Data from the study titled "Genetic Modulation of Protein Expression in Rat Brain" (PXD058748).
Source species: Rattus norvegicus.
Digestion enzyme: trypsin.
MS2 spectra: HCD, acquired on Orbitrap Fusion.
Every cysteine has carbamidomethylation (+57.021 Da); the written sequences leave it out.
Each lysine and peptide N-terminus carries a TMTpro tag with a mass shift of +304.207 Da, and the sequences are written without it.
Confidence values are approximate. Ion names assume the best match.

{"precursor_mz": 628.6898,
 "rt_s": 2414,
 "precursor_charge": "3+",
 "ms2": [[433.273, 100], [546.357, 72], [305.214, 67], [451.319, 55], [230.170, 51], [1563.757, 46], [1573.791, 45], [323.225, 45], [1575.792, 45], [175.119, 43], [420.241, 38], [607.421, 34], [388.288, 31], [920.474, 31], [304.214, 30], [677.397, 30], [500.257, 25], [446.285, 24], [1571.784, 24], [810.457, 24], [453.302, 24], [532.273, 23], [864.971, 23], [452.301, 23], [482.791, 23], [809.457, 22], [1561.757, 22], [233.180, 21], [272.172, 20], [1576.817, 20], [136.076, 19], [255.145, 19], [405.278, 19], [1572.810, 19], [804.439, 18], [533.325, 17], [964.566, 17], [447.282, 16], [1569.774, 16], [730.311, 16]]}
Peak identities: y2++ = 304.214, whole tag = 305.214, a1 = 405.278, b1 = 433.273, y1 = 451.319, y5++ = 482.791, b2 = 546.357, y2 = 607.421, b3 = 677.397, b5 = 920.474, y5 = 964.566
Shortlist:
#1 QLMQDELDRK (confidence 99%)
Chemical formula: C68[13C]14H140N18[15N]4O25S
Matched intensity: 38%
Source protein: Unconventional myosin-Va (Myo5a, Q9QYF3)